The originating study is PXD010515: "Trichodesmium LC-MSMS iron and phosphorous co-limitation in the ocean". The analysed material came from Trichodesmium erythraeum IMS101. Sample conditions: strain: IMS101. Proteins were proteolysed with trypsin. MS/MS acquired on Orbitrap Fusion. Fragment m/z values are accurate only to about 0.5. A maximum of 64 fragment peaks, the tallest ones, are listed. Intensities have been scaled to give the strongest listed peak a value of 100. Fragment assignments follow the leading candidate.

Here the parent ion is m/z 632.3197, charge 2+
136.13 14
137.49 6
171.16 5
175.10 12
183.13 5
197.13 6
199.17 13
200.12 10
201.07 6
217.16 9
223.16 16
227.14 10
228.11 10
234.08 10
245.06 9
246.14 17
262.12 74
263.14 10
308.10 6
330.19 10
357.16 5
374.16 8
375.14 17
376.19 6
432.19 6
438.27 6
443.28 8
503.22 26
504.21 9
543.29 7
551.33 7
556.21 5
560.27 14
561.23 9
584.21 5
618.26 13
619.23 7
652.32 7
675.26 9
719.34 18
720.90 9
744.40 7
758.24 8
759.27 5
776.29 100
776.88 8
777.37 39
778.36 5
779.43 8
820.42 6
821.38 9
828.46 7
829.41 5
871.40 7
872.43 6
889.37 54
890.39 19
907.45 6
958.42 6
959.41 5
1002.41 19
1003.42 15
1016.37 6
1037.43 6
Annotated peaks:
ion	m/z
y1	175.10
y2	246.14
y3	374.16
y4	503.22
y5	618.26
y6	719.34
y7	776.29
y8	889.37
y9	1002.41
b2	262.12
b3	375.14
y2-H2O	228.11
y7-H2O	758.24
y8-H2O	871.40
b2-NH3	245.06
b7-NH3	744.40
a2	234.08
b3 13C	376.19
y4 13C	504.21
y5 13C	619.23
y9 13C	1003.42
Peptide: FNLLGTDEQAR (prob. 99%)
Chemical formula: C54H86N16O19
Theoretical neutral mass: 1262.6255 Da
Bond coverage: 9 of 10
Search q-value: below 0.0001
Species: Trichodesmium erythraeum
Residues the ladder does not order: F1-N2